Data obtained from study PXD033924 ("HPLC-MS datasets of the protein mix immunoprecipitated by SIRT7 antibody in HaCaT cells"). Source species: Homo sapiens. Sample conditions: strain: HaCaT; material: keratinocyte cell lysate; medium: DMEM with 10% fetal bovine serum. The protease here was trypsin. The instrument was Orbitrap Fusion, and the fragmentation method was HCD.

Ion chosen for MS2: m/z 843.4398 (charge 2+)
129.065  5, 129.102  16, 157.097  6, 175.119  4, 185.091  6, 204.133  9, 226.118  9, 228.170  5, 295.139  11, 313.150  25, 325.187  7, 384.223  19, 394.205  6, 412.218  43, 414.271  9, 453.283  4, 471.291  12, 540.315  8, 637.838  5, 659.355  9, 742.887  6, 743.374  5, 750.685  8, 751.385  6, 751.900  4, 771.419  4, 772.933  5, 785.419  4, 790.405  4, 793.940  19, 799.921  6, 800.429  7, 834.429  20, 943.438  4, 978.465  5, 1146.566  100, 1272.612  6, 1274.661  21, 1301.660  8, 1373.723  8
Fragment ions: 1146.566 y12, 412.218 b4, 313.150 b3, 1274.661 y13, 834.429 prec-H2O++, 384.223 a4, 129.102 y1-H2O, 471.291 y5, 295.139 b3-H2O, 659.355 y7, 414.271 y4, 204.133 y2, 226.118 int(PQ), 1373.723 y14, 540.315 b5, 800.429 y16++ 13C, 325.187 int(PQV), 742.887 y15-NH3++, 799.921 y16++, 1272.612 b13, 751.385 y15++, 157.097 a2, 185.091 b2, 394.205 b4-H2O, 637.838 y13++, 978.465 y10, 228.170 int(VK), 790.405 y8, 453.283 int(PQVK)
Assignment: SPQVKPASTMGMGPLGK [0.99]
Calculated monoisotopic mass: 1684.8640 Da | Cleavages seen: 11 of 16 | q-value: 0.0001 | From protein: Treacle protein (TCOF1, Q13428) | Residues: 503-519 | Organism: Homo sapiens | Measured neutral mass: 1684.865 Da